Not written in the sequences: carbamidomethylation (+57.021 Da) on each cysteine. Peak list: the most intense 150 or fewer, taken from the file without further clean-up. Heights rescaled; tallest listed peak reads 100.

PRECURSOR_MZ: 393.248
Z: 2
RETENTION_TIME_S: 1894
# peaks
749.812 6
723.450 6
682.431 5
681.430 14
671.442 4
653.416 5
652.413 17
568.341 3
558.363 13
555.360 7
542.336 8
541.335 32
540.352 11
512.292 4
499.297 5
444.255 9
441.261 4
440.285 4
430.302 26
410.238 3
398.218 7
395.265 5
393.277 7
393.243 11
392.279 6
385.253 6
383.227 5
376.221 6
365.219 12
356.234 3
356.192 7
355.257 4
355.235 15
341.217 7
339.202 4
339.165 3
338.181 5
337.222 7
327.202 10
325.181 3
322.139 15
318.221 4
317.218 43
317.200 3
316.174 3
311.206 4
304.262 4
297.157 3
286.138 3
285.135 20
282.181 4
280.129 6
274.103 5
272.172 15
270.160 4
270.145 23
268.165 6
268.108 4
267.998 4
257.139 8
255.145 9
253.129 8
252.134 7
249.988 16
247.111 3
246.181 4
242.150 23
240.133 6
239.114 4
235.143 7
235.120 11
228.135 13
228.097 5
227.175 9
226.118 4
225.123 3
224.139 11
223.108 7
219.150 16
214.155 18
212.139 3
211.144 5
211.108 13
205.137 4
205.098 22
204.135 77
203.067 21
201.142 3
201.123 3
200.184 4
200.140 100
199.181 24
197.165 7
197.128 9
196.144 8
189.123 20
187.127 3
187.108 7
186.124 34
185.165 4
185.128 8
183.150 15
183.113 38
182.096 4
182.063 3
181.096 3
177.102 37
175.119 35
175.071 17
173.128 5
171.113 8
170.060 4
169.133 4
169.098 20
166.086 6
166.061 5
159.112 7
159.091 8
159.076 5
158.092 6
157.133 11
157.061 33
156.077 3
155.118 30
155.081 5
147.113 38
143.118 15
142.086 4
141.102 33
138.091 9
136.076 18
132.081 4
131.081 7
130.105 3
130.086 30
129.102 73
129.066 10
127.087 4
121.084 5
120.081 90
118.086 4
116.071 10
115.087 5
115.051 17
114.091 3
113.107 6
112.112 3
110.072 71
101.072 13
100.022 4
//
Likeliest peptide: NLQLLGK
Confidence: 0.99
Mods: none
Formula: C35H64N10O10
Theoretical neutral mass: 784.4807 Da
Bond coverage: 6 of 6
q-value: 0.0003
Order not fixed by the main ion series: none
Peak identities:
- a2, 200.14
- y2, 204.14
- y1-H2O, 129.10
- y3, 317.22
- y1, 147.11
- y2-H2O, 186.12
- y5-NH3, 541.34
- y1-NH3, 130.09
- y4, 430.30
- internal-LQL, 355.24
- Imm-Q, 101.07
- y5, 558.36
- b2, 228.14
- b2-NH3, 211.11
- y5-NH3 isotope, 542.34
- y2-NH3, 187.11
- b3, 356.19
- b3-H2O, 338.18
- y3 isotope, 318.22
- y6, 671.44
- y2 isotope, 205.14
- y2-H2O isotope, 187.13
- b3-NH3, 339.17
- y1-H2O isotope, 130.11
- a2 isotope, 201.14

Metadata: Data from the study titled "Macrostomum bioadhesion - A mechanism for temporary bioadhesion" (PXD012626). This one is from Macrostomum lignano. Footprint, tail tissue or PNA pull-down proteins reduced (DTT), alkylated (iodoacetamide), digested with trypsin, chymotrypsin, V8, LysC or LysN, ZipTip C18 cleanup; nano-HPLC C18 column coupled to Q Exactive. The proteins underwent trypsin digestion. Instrument = Q Exactive; fragmentation = HCD.